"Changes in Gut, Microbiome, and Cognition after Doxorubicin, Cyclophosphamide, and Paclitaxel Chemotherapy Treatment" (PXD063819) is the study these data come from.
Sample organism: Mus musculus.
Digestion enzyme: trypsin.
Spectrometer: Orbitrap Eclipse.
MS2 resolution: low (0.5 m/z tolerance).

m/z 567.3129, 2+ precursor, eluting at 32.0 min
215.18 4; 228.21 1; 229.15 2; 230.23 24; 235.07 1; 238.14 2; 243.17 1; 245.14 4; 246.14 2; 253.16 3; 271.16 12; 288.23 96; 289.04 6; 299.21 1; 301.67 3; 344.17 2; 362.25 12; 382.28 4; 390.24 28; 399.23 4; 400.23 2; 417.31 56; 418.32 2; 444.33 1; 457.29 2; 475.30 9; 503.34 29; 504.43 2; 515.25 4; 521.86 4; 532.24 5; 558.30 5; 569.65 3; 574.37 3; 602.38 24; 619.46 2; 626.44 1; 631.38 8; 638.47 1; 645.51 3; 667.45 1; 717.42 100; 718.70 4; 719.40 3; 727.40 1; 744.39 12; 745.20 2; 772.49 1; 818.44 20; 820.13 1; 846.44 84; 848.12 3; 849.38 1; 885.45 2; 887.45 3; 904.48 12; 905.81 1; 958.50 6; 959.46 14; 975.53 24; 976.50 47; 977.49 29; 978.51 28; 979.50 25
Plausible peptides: {"(+229.16)-C(+57.02)LVDELR": 0.99}
Calculated mass: 1132.6113 Da | Intensity explained: 66% | Bonds covered: 6 of 6 | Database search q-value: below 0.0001
Assignments: y(2)-NH3 = 271.16; y(2) = 288.23; a(1) = 362.25; b(1) = 390.24; y(3)-H2O = 399.23; y(3) = 417.31; y(3) iso1 = 418.32; a(2) = 475.30; b(2) = 503.34; b(2) iso1 = 504.43; y(4)-NH3 = 515.25; y(4) = 532.24; p-H2O^2+ = 558.30; a(3) = 574.37; b(3) = 602.38; y(5) = 631.38; b(4) = 717.42; y(6) = 744.39; y(6) iso1 = 745.20; a(5) = 818.44; b(5) = 846.44; b(6) = 959.46